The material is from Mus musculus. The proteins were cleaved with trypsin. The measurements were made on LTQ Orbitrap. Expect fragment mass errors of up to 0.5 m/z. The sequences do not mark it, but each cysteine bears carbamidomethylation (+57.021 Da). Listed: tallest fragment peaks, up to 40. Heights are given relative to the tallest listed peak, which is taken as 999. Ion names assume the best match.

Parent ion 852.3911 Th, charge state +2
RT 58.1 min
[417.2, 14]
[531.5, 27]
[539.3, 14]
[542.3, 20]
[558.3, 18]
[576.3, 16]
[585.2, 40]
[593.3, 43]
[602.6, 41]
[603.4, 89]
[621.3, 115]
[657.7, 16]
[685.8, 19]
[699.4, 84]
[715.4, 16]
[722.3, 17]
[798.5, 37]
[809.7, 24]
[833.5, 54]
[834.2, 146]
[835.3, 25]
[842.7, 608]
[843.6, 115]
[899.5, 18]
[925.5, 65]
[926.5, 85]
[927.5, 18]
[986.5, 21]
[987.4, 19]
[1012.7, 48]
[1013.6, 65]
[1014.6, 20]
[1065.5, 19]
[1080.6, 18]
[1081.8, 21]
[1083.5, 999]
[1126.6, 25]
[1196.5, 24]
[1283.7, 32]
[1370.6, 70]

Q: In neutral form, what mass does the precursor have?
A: M = (m/z − 1.00728) × 2 = 1702.768 Da.

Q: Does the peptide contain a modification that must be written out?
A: Yes, namely a heavy SILAC label on R14.

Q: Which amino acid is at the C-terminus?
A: It is arginine (R).

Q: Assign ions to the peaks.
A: 1083.5 [y9]; 621.3 [b5]; 603.4 [b5-18]; 699.4 [y5]; 1370.6 [y12]; 593.3 [a5]; 798.5 [y6]; 1283.7 [y11]; 1196.5 [y10]; 986.5 [y8]; 539.3 [y4]

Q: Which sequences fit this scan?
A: FWSSLPSTVCNDER[Label:13C(6)] (firm)

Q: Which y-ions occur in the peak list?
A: y4, y5, y6, y8, y9, y10, y11 and y12.

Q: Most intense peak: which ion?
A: What appears at m/z 1083.5 is y9, namely the last 9 residues (PSTVCNDER), charge 1+.